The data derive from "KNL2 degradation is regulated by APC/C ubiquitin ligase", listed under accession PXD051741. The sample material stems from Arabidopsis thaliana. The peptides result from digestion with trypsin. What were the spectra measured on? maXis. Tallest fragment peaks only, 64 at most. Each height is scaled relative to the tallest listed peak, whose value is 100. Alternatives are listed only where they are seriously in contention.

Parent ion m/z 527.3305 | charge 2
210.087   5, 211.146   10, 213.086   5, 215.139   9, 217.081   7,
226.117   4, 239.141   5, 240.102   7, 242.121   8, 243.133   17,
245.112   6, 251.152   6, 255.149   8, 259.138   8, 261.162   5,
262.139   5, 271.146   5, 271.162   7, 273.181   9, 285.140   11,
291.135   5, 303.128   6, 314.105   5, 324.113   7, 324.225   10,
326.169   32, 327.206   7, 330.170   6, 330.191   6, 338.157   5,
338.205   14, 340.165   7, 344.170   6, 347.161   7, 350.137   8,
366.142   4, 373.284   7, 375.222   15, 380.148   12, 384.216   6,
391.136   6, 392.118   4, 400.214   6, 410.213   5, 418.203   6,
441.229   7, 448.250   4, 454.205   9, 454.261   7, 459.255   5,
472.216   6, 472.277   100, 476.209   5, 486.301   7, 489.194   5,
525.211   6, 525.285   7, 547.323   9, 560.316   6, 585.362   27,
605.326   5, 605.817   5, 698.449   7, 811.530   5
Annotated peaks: a2 at 215.139, b2 at 243.133, y2-NH3 at 245.112, y2 at 262.139, internal PLD at 326.169, b3-H2O at 338.205, y3 at 375.222, y4-H2O at 454.261, y4 at 472.277, y5 at 585.362, y6 at 698.449, y7 at 811.530
First choice: ELLLLPLDK (high)
Formula: C50H88N10O14
Calculated mass: 1052.6481 Da
Share of listed intensity explained: 42%
Cleavages seen: 6 of 8
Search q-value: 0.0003
Neutral mass: 1052.646 Da